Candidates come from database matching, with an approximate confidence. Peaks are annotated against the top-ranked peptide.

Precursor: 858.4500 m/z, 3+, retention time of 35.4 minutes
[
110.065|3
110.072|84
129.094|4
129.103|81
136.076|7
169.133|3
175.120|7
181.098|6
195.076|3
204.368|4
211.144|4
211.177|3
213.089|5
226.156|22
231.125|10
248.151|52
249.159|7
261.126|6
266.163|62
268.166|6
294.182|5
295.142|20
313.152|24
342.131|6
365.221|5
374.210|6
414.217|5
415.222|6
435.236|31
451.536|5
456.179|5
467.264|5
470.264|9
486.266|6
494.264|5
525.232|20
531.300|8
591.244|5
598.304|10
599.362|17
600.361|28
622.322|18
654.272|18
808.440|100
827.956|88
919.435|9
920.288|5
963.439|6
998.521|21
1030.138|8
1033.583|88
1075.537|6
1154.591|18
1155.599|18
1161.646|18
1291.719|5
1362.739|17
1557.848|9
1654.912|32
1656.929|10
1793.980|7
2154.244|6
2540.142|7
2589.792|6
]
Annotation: 175.120 (y1) | 435.236 (y3) | 598.304 (y4) | 808.440 (y6) | 1033.583 (y8) | 1161.646 (y9) | 1557.848 (y13) | 1654.912 (y14) | 827.956 (y14²⁺) | 998.521 (y17²⁺) | 1154.591 (y20²⁺) | 266.163 (b2) | 919.435 (b8) | 248.151 (b2-H2O) | 211.144 (internal-PL) | 213.089 (internal-PD) | 226.156 (internal-KP) | 261.126 (internal-YP) | 268.166 (internal-PVA) | 294.182 (internal-PPV) | 295.142 (internal-PTN-H2O) | 313.152 (internal-PTN) | 342.131 (internal-PDE) | 365.221 (internal-PPVA) | 374.210 (internal-PLY) | 456.179 (internal-NPDE) | 494.264 (internal-PPVAE) | 525.232 (internal-PTNPD) | 599.362 (internal-PKPLY) | 622.322 (internal-PPVAEQ) | 654.272 (internal-PTNPDE) | 110.072 (imm H) | 136.076 (imm Y)
Matches: {"HKPTNPDEPPVAEQPKPLYPYR": "fairly high, 90%"}
Explained intensity: 73%
Bond coverage: 10 of 21
Species: Homo sapiens
Precursor neutral mass: 2572.328 Da
Stretches of unproven order: H1-K2, P3-N5, P6-E8, P10-E13, P15-K16, P17-L18, P20-Y21

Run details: Organism: Homo sapiens. Acquired with HCD fragmentation.